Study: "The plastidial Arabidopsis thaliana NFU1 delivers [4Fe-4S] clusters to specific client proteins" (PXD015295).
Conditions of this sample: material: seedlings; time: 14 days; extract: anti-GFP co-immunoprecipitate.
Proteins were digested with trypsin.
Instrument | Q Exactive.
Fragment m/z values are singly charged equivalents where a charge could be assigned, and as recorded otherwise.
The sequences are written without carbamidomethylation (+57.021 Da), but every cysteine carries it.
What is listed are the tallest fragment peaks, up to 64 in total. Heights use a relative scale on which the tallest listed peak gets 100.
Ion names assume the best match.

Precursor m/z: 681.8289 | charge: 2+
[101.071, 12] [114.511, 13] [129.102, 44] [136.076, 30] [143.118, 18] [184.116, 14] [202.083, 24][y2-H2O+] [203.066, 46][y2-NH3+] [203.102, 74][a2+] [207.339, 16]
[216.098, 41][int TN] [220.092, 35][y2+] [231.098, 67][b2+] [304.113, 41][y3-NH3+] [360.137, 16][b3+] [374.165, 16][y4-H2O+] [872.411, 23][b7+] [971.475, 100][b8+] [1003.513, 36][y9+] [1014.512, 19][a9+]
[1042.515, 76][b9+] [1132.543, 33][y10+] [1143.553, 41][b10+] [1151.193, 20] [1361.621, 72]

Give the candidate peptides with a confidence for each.
1. TEELNREVATNS (0.99)

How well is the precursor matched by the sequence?
From the calculated m/z, 681.8284, an error of +0.7 ppm follows.

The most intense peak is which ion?
What appears at m/z 971.475 is b8+, namely the first 8 residues (TEELNREV), charge 1+.

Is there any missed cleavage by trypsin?
1 missed, following R6.